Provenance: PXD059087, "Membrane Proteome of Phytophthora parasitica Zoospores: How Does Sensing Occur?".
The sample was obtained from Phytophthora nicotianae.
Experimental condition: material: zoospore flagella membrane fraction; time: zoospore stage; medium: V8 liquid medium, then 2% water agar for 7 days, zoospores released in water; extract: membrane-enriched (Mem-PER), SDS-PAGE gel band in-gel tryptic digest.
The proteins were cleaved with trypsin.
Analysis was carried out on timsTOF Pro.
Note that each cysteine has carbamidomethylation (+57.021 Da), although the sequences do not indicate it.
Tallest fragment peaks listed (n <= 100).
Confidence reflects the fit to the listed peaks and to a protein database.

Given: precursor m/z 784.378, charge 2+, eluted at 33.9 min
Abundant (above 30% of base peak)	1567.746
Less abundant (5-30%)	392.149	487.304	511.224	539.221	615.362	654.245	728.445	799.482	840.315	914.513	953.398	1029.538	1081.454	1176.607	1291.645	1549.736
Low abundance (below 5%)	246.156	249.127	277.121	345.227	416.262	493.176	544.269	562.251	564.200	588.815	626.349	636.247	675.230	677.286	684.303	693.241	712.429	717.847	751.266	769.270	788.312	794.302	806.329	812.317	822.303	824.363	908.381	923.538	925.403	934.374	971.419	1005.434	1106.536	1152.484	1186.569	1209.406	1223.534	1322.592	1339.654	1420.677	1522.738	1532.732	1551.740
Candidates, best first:
* FEDFDDALQAAVAR: 0.99
Formula: C69H102N18O24
Cleavages seen: 12 of 13
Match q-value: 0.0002
Order not fixed by the main ion series: A13-R14
Marked peaks: y2 246.16 | y3 345.23 | y4 416.26 | y5 487.30 | y6 615.36 | y7 728.45 | y8 799.48 | y9 914.51 | y10 1029.54 | y11 1176.61 | y11++ 588.82 | y12 1291.65 | y13 1420.68 | b2 277.12 | b3 392.15 | b4 539.22 | b5 654.25 | b6 769.27 | b7 840.32 | b8 953.40 | b9 1081.45 | b10 1152.48 | b11 1223.53 | b12 1322.59 | b6-H2O 751.27 | b7-H2O 822.30 | a2 249.13 | a4 511.22 | a7 812.32 | a8 925.40 | precursor 1567.75